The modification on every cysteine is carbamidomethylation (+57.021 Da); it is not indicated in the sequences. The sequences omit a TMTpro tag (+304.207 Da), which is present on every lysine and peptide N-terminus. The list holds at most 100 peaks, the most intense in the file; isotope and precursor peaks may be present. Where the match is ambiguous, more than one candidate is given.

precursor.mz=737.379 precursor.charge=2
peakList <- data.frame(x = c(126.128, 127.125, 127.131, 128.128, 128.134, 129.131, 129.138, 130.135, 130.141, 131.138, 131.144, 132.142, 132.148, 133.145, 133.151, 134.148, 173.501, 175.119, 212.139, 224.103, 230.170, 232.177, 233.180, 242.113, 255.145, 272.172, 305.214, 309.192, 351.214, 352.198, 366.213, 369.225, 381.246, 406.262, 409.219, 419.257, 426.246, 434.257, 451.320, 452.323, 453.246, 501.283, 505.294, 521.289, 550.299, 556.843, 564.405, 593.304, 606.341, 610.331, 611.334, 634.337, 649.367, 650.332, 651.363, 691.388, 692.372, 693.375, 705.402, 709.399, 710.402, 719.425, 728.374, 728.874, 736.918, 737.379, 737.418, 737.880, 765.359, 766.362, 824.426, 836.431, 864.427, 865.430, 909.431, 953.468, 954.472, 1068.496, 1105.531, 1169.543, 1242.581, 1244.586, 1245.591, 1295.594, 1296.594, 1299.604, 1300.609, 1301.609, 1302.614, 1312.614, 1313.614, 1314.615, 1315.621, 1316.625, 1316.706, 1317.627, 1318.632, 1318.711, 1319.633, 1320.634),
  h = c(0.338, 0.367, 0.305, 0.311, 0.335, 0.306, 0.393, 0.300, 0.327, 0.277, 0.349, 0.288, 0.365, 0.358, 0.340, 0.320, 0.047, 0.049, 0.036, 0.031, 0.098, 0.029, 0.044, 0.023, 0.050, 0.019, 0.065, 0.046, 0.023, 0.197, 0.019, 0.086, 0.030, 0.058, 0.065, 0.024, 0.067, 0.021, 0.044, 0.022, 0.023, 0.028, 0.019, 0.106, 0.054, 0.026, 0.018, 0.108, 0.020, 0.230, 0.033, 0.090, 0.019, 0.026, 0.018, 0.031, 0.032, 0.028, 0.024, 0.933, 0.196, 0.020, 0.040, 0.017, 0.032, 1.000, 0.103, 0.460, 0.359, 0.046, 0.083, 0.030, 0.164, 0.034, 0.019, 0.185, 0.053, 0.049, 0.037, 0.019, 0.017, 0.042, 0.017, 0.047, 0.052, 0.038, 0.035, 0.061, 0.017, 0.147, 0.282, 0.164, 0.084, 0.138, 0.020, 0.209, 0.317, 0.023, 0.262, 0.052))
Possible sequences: {"TDEDVPSGPPR": "firm"}
Mods: only the fixed ones
Theoretical neutral mass: 1472.7432 Da
Intensity explained: 77%
Backbone bonds with an ion: 9 of 10
Observed mass: 1472.743 Da
Stretches of unproven order: P6-S7
Annotated peaks: reporter at 126.13, reporter at 127.13, reporter at 127.13, reporter at 128.13, reporter at 128.13, reporter at 129.13, reporter at 129.14, reporter at 130.14, reporter at 130.14, reporter at 131.14, reporter at 131.14, reporter at 132.14, reporter at 132.15, reporter at 133.15, reporter at 133.15, reporter at 134.15, y(1) at 175.12, internal PSG-H2O at 224.10, internal PSG at 242.11, y(2)-NH3 at 255.15, y(2) at 272.17, intact tag at 305.21, y(3)-H2O at 351.21, y(3)-NH3 at 352.20, y(3) at 369.23, b(1) at 406.26, y(4)-NH3 at 409.22, y(4) at 426.25, b(2) at 521.29, y(6)-NH3 at 593.30, y(6) at 610.33, y(6) isotope at 611.33, b(3) at 650.33, y(7)-H2O at 691.39, y(7)-NH3 at 692.37, y(7)-NH3 isotope at 693.38, y(7) at 709.40, y(7) isotope at 710.40, precursor-H2O++ at 728.37, precursor-H2O++ isotope at 728.87, precursor++ at 737.38, precursor++ isotope at 737.88, b(4) at 765.36, b(4) isotope at 766.36, y(8) at 824.43, a(5) at 836.43, b(5) at 864.43, b(5) isotope at 865.43, y(9) at 953.47, y(9) isotope at 954.47, y(10) at 1068.50, b(8) at 1105.53

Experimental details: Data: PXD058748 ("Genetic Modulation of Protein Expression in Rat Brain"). The sample was prepared from Rattus norvegicus. Conditions of this sample: material: whole brain. The peptides come from proteins digested with trypsin. Measured on Orbitrap Fusion (HCD).